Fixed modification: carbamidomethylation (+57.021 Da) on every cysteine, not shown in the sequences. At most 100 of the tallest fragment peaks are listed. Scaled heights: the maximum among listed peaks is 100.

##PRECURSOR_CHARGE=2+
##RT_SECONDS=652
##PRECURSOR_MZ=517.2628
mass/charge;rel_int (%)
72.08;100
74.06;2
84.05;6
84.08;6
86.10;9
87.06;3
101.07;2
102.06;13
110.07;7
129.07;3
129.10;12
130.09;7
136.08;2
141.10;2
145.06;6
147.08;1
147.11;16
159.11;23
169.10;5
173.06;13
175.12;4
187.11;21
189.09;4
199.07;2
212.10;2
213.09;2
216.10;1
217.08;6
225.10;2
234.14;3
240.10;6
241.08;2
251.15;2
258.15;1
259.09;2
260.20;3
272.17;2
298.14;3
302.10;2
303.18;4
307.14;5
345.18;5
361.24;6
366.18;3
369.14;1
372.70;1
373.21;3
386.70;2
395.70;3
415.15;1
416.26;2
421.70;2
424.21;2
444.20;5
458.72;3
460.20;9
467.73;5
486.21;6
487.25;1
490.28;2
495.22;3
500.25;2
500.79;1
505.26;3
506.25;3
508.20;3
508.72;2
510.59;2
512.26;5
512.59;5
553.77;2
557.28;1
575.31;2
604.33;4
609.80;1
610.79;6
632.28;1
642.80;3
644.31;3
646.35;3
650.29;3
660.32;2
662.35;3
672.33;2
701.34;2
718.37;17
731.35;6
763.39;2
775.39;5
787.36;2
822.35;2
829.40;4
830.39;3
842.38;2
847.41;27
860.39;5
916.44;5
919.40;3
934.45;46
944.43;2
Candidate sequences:
- VSENNETIK (prob. 99%)
Modified residues: none
Molecular formula: C42H72N12O18
Calculated monoisotopic mass: 1032.5088 Da
Explained intensity: 63%
Protein: NK-tumor recognition protein (NKTR, P30414)
Position in protein: 1044-1052
Organism: Homo sapiens
Neutral mass: 1032.511 Da
Marked peaks: 72.08 -> imm V | 934.45 -> y8 | 847.41 -> y7 | 159.11 -> a2 | 187.11 -> b2 | 718.37 -> y6 | 147.11 -> y1 | 102.06 -> imm E | 129.10 -> y1-18 | 86.10 -> imm L/I | 130.09 -> y1-17 | 84.05 -> imm E-18 | 217.08 -> int(SE) | 361.24 -> y3 | 84.08 -> imm K-17 | 169.10 -> b2-18 | 916.44 -> y8-18 | 467.73 -> y8^2 | 829.40 -> y7-18 | 604.33 -> y5 | 189.09 -> int(SE-28) | 298.14 -> b3-18 | 87.06 -> imm N | 260.20 -> y2 | 458.72 -> y8-18^2 | 830.39 -> y7-17 | 424.21 -> y7^2 | 199.07 -> int(SE-18) | 74.06 -> imm T | 490.28 -> y4 | 701.34 -> y6-17

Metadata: The sample comes from Homo sapiens. The peptides come from proteins digested with trypsin. Fragmentation: HCD.